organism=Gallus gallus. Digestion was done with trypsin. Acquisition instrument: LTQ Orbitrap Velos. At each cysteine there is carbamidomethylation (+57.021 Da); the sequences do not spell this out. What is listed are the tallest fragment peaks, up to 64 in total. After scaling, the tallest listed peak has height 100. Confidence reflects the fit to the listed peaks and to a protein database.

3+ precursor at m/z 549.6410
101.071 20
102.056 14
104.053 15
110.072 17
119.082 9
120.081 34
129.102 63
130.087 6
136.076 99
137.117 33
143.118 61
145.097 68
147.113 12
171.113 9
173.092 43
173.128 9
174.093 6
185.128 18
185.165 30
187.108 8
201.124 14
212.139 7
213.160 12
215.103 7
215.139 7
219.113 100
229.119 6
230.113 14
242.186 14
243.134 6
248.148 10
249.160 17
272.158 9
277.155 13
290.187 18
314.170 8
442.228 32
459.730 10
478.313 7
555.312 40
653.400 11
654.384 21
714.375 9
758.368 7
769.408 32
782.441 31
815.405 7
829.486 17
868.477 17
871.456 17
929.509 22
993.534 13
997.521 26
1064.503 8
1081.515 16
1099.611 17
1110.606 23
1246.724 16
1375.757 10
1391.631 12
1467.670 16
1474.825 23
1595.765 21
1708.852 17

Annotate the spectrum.
y1 +R[Label:13C(6)15N(4)] = 185.128, y2 +E = 314.170, y3 +Q = 442.228, y4 +I = 555.312, y5 +V = 654.384, y6 +D = 769.408, y7 +V = 868.477, y8 +E = 997.521, y9 +L = 1110.606, y10 +K[Label:13C(6)15N(2)] = 1246.724, y11 +E = 1375.757, y12 +V = 1474.825, b2 +TA = 173.092, b3 +V = 272.158, b9 = 993.534, a2 = 145.097, int VEK[Label:13C(6)15N(2)]L = 478.313, imm(Q) = 101.071, imm(E) = 102.056

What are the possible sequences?
TAVEK[Label:13C(6)15N(2)]LEVDVIQER[Label:13C(6)15N(4)]
Posterior probability: 0.99
Close rivals: none found

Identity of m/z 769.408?
Ion y6 is the peak at m/z 769.408: the last 6 residues (DVIQER), charge 1+.

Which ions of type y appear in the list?
y1, y2, y3, y4, y5, y6, y7, y8, y9, y10, y11 and y12.

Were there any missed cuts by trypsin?
Zero missed sites.

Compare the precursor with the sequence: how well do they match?
With a calculated m/z of 549.6408, the error comes to +0.4 ppm.